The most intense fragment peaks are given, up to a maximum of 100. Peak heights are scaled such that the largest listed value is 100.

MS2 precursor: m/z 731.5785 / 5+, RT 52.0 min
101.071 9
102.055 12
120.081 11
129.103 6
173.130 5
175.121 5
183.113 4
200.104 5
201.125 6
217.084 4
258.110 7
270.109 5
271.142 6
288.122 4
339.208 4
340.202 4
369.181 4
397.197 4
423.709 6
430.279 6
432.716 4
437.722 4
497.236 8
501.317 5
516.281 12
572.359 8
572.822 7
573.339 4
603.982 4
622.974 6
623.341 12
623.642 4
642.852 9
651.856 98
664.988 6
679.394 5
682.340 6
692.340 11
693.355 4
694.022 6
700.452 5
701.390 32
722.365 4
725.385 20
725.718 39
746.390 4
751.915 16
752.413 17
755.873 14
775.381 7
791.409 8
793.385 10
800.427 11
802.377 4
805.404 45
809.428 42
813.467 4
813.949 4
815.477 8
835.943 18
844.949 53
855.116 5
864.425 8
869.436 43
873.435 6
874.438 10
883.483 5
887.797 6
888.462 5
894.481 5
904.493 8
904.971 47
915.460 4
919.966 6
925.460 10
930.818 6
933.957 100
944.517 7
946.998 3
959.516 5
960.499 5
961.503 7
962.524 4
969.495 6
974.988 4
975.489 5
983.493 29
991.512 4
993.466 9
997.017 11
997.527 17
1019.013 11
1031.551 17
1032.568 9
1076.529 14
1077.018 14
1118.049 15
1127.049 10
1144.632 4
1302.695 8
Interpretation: SLRGYDTAEVDRFVQEVADTVGTLSEDKAALAAR
Estimated confidence: high
Mods: none
Molecular formula: C156H253N45O56
Precursor mass error: +6.2 ppm
Matched intensity: 72%
Bonds covered: 25 of 33
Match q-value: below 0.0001
Organism: Nitratidesulfovibrio vulgaris
Order taken from the database: S1-L2, R3-D6, V10-R12, L31-A33
Fragment assignments: {"101.071": "Q immonium", "102.055": "E immonium", "120.081": "F immonium", "173.130": "a2", "175.121": "y1", "183.113": "b2-H2O", "201.125": "b2", "217.084": "DT internal", "258.110": "QE internal", "270.109": "DTA-H2O internal", "288.122": "DTA internal", "340.202": "b3-NH3", "397.197": "b7 2+", "423.709": "b8-H2O 2+", "430.279": "y4", "432.716": "b8 2+", "497.236": "b9 2+", "501.317": "y5", "516.281": "y10 2+", "572.359": "y6", "572.822": "y11 2+", "622.974": "b16 3+", "623.341": "y12 2+", "642.852": "y13-H2O 2+", "651.856": "y13 2+", "682.340": "b12 2+", "692.340": "b6", "700.452": "y7", "701.390": "y14 2+", "751.915": "y15 2+", "752.413": "y15 2+ isotope", "755.873": "b13 2+", "775.381": "b7-H2O", "793.385": "b7", "800.427": "y16-H2O 2+", "805.404": "b14 2+", "809.428": "y16 2+", "815.477": "y8", "835.943": "y17-H2O 2+", "844.949": "y17 2+", "864.425": "b8", "869.436": "b15 2+", "887.797": "y25 3+", "894.481": "y18 2+", "930.818": "y26 3+", "933.957": "b16 2+", "944.517": "y9", "974.988": "b17-NH3 2+", "975.489": "b17-NH3 2+ isotope", "983.493": "b17 2+", "993.466": "b9", "1019.013": "b18 2+", "1031.551": "y10", "1076.529": "b19 2+", "1118.049": "b20-H2O 2+", "1127.049": "b20 2+", "1144.632": "y11", "1302.695": "y13"}

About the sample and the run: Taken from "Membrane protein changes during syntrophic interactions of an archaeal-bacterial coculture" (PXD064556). Species listed for the study: Nitratidesulfovibrio vulgaris str. Hildenborough and Methanococcus maripaludis S2. Conditions of this sample: material: whole cells; medium: CCMA medium, anaerobic, 37 °C; time: stationary phase. Proteins were subjected to digestion with trypsin. Instrument: Orbitrap Exploris 480 (fragmentation by HCD).